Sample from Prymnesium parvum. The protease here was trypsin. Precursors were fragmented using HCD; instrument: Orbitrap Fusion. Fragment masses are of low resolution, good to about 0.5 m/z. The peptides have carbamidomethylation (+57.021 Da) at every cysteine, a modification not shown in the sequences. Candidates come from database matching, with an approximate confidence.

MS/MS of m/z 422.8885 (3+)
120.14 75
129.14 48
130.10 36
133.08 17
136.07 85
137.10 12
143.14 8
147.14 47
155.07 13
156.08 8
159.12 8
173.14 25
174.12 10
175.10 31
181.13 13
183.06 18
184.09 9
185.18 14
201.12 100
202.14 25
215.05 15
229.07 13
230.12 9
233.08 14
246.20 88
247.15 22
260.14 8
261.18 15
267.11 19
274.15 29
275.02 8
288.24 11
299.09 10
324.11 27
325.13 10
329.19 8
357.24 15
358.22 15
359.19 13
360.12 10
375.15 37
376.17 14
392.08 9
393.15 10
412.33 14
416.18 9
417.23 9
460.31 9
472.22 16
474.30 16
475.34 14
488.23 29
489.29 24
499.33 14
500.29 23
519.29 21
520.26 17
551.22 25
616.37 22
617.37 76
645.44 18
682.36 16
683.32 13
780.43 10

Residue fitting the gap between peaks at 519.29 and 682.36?
With a residue mass of 163.06, tyrosine (Y) matches the gap of 163.07.

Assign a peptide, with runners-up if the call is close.
  KMDIPYCIVK 0.99

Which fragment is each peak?
147.14 -> y1; 246.20 -> y2; 519.29 -> y4; 682.36 -> y5; 260.14 -> b2; 375.15 -> b3; 488.23 -> b4; 129.14 -> y1-H2O; 136.07 -> Y immonium; 376.17 -> b3 M+1

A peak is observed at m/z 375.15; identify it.
The peak at m/z 375.15 belongs to b3, i.e. the first 3 residues (KMD), charge 1+.

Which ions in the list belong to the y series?
y1, y2, y4 and y5.

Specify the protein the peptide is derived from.
60S ribosomal protein L7a (AB1Y20_004130, A0AB34J8A0), residues 180 to 189.

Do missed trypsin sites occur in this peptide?
Yes, 1: after K1.